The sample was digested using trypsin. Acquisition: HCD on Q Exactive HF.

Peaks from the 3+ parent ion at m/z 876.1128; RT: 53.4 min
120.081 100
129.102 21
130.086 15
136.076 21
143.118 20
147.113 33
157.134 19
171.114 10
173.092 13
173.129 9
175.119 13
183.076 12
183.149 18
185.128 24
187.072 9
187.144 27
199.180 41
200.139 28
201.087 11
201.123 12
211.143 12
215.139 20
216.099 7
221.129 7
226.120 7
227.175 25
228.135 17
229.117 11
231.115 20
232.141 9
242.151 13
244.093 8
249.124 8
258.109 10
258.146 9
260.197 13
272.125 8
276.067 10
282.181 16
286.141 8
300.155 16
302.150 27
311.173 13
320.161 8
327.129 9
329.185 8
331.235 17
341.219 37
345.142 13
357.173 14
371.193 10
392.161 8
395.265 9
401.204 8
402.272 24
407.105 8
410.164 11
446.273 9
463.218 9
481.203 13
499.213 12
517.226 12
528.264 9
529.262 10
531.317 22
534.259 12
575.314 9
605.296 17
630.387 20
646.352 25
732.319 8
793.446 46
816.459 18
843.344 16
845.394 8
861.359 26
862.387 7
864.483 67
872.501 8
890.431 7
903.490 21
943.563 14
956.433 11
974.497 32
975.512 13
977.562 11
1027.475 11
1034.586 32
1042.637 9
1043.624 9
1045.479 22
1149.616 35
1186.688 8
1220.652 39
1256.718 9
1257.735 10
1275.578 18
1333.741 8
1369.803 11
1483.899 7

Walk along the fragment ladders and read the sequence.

Precursor (3+) at m/z 876.1128: neutral mass 2625.317 Da.

In the y series, reading runs from the C-terminus and begins at water plus a proton (19.018):
y1 147.113: +128.095 = K
y2 260.197: +113.084 = L/I
y3 331.235: +71.038 = A
y4 402.272: +71.037 = A
y5 531.317: +129.045 = E
y6 630.387: +99.070 = V
y7 793.446: +163.059 = Y
y8 864.483: +71.037 = A
y9 977.562: +113.079 = L/I
y10 1034.586: +57.024 = G
y11 1149.616: +115.030 = D
y12 1220.652: +71.036 = A
y13 1333.741: +113.089 = L/I
The gap from the last y ion to the whole peptide (MH+) is 1292.58, which corresponds to a gap (residues unknown)

b ladder from the N-terminus, baseline proton = 1.007:
b2 201.087: +200.080 = maybe A + E; order not shown
b3 258.109: +57.022 = G
b4 345.142: +87.033 = S
b6 517.226: +172.084 = maybe A + T; order not shown
b8 732.319: +215.093 = maybe N + T, or Q + S; order not shown
b9 861.359: +129.040 = E
b11 1045.479: +184.120 = maybe A + L/I; order not shown

b 1045.479 plus y 1333.741 differs from the neutral mass plus two protons by 248.11 = maybe F + T; order not shown

These steps get as far as <200.080>GS<172.084><215.093>E<184.120><248.11>LADGLAYVEAALK, leaving the gaps open. I and L are not distinguished.

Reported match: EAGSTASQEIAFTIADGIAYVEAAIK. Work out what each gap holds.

The gap of 200.080 is EA, calculated 200.080.
The gap of 172.084 is TA, calculated 172.085.
The gap of 215.093 is SQ, calculated 215.091.
The gap of 184.120 is IA, calculated 184.121.
The gap of 248.11 is FT, calculated 248.116.
The peptide's calculated mass is 2625.317 Da.

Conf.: confident
Fragment annotation:
y1	147.113
y2	260.197
y3	331.235
y4	402.272
y5	531.317
y6	630.387
y7	793.446
y8	864.483
y9	977.562
y10	1034.586
y11	1149.616
y11++	575.314
y12	1220.652
y13	1333.741
b2	201.087
b3	258.109
b4	345.142
b6	517.226
b8	732.319
b9	861.359
b11	1045.479
y1-H2O	129.102
y1-NH3	130.086
b2-H2O	183.076
b4-H2O	327.129
b6-H2O	499.213
b9-H2O	843.344
b10-H2O	956.433
b11-H2O	1027.475
b13-H2O	1275.578
a2	173.092
int GI-CO	143.118
int IA-CO	157.134
int GI	171.114
int IA	185.128
int AD	187.072
int TI-CO	187.144
int VE-CO	201.123
int TI	215.139
int SQ	216.099
int FT-CO	221.129
int VE	229.117
int FT-H2O	231.115
int GIA	242.151
int ADG	244.093
int FT	249.124
int EAA	272.125
int DGI	286.141
int IAD	300.155
int AFT-H2O	302.150
int AFT	320.161
int QEI	371.193
int TIAD	401.204
int AYVE	463.218
Imm-F	120.081
Imm-Y	136.076